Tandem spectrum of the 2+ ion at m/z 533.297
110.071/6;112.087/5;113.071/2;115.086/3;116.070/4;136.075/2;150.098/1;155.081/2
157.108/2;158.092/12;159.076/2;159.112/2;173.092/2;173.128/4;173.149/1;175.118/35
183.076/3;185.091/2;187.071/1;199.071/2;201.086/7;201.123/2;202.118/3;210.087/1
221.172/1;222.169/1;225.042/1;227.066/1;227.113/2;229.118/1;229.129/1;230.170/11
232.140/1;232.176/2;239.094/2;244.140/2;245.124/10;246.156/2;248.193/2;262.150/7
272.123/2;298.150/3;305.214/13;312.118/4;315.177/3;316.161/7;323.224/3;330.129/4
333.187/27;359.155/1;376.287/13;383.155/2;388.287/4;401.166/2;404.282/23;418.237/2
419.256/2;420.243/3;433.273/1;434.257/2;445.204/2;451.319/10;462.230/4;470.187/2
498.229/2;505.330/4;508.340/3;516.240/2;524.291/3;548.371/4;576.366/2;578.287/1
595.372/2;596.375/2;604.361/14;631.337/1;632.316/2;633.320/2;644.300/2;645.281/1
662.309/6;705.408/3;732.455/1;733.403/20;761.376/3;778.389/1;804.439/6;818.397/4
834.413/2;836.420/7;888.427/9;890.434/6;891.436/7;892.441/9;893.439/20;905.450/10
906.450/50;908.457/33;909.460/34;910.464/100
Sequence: (tmtpro)-VEAEASR
Est. probability: 0.95
Next best: none
Formula: C38[13C]7H77N11[15N]2O16 | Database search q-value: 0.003 | Protein match: NGFI-A-binding protein 2 (Nab2, Q61127) | Residues: 518-524 | Organism: Mus musculus | Measured neutral mass: 1064.579 Da
Fragment matches: 175.118 (y1), 262.150 (y2), 333.187 (y3), 462.230 (y4), 662.309 (y6), 404.282 (b1), 604.361 (b3), 733.403 (b4), 804.439 (b5), 157.108 (y1-H2O), 158.092 (y1-NH3), 244.140 (y2-H2O), 245.124 (y2-NH3), 315.177 (y3-H2O), 316.161 (y3-NH3), 445.204 (y4-NH3), 516.240 (y5-NH3), 644.300 (y6-H2O), 645.281 (y6-NH3), 376.287 (a1), 505.330 (a2), 576.366 (a3), 705.408 (a4), 524.291 (prec-H2O 2+), 272.123 (internal AEA), 312.118 (internal EAE-H2O), 330.129 (internal EAE), 359.155 (internal AEAS), 401.166 (internal EAEA), 112.087 (immonium R-NH3), 305.214 (intact tag)

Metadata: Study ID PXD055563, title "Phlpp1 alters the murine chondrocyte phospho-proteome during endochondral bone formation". The sample is from Mus musculus. Sample details: material: chondrocytes; extract: total protein (unenriched); fraction: 12. Protease: trypsin. The mass spectrometer used for acquisition was Orbitrap Fusion Lumos.